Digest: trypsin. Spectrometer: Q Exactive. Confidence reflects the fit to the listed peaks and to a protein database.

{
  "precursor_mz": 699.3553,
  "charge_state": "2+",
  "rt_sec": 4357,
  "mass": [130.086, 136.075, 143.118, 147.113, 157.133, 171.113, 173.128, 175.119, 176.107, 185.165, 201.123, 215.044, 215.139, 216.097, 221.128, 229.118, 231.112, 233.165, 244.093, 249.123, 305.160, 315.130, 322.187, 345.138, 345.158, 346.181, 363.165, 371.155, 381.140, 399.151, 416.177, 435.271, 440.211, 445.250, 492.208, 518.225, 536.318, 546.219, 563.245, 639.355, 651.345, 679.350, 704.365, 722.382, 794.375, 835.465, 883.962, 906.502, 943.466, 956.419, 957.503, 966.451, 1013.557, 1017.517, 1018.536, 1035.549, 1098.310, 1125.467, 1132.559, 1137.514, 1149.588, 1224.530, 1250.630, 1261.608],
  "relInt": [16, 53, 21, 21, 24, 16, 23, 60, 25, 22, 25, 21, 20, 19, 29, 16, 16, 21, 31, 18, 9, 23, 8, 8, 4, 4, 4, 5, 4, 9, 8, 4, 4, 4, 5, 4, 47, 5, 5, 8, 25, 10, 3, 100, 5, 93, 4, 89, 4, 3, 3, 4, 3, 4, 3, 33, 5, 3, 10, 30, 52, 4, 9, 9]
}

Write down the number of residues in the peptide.
It contains 12 residues.

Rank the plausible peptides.
FTNEAIADTLFR
P(correct): 99%

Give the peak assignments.
y1 = 175.119; internal TL = 215.139; internal TN = 216.097; a2 = 221.128; b2-18 = 231.112; internal NE = 244.093; b2 = 249.123; y2-17 = 305.160; internal NEA = 315.130; y2 = 322.187; internal TNE = 345.138; b3-18 = 345.158; b3 = 363.165; internal TNEA = 416.177; y3 = 435.271; b4 = 492.208; y4 = 536.318; b5-17 = 546.219; b5 = 563.245; y5 = 651.345; y6-18 = 704.365; y6 = 722.382; y7 = 835.465; y8 = 906.502; y9 = 1035.549; y10-17 = 1132.559; y10 = 1149.588; y11 = 1250.630